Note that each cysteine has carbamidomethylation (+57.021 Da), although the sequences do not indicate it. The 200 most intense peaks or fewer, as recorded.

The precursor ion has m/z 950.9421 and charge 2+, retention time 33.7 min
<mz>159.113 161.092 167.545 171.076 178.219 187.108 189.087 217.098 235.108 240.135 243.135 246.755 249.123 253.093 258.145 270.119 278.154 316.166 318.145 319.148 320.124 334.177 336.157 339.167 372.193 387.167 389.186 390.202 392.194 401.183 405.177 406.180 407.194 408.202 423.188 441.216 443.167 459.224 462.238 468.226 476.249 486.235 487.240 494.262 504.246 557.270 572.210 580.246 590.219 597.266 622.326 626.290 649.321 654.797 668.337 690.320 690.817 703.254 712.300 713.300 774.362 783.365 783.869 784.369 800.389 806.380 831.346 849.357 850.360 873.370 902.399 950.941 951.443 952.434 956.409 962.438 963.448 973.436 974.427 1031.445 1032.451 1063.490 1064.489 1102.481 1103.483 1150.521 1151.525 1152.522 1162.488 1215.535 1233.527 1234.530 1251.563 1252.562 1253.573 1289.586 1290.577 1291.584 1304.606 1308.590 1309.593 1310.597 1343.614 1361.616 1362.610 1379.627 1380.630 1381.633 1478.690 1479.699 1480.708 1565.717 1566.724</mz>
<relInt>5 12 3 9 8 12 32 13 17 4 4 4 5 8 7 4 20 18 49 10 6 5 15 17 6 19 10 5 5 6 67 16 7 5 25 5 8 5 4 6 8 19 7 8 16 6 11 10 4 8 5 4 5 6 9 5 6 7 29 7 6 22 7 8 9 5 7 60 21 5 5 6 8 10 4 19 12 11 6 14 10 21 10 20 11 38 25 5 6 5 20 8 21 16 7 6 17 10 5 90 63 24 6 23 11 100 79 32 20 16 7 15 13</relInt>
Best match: STFSVAGTSTLHDW(kyn)EMK
Reliability: 90%
Mods: oxidation to kynurenine on W14
Molecular formula: C82H125N21O29S
Calculated monoisotopic mass: 1899.8673 Da
Order taken from the database: S1-T2, M16-K17
Marked peaks: internal-SV-28 = 159.11, a2 = 161.09, b2-18 = 171.08, internal-SV = 187.11, b2 = 189.09, internal-FS-18 = 217.10, internal-FS = 235.11, internal-SVA-18 = 240.14, internal-TF = 249.12, internal-HD = 253.09, internal-SVA = 258.15, y2 = 278.15, internal-FSV-18 = 316.17, b3-18 = 318.15, b3-18 13C = 319.15, internal-W(kyn)E = 320.12, internal-FSV = 334.18, b3 = 336.16, y3-18 = 389.19, b4-18 = 405.18, b4-18 13C = 406.18, y3 = 407.19, b4 = 423.19, internal-HDW(kyn) = 443.17, b5-18 = 504.25, internal-HDW(kyn)E = 572.21, y4-17 = 580.25, y4 = 597.27, y10^2+ = 626.29, y11^2+ = 654.80, y12^2+ = 690.32, y12^2+ 13C = 690.82, y5 = 712.30, y5 13C = 713.30, y14-18^2+ = 774.36, y14^2+ = 783.37, y14^2+ 13C = 783.87, y14^2+ 13C2 = 784.37, y6-18 = 831.35, y6 = 849.36, y6 13C = 850.36, precursor^2+ = 950.94, precursor^2+ 13C = 951.44, y7 = 962.44, y7 13C = 963.45, y8 = 1063.49, y8 13C = 1064.49, y9 = 1150.52, y9 13C = 1151.53, y9 13C2 = 1152.52, y10 = 1251.56, y10 13C = 1252.56, y10 13C2 = 1253.57, y11-18 = 1290.58, y11-18 13C = 1291.58, b13 = 1304.61, y11 = 1308.59, y11 13C = 1309.59, y11 13C2 = 1310.60, y12-18 = 1361.62, y12-18 13C = 1362.61, y12 = 1379.63, y12 13C = 1380.63, y12 13C2 = 1381.63, y13 = 1478.69, y13 13C = 1479.70, y13 13C2 = 1480.71, y14 = 1565.72, y14 13C = 1566.72

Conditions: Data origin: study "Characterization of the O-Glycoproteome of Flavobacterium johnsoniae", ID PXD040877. Origin (species): Flavobacterium johnsoniae UW101. Experimental condition: strain: UW101; extract: SDS-PAGE gel bands, trypsin digest. The protein sample was treated with trypsin for digestion. Acquired on Orbitrap Fusion Lumos.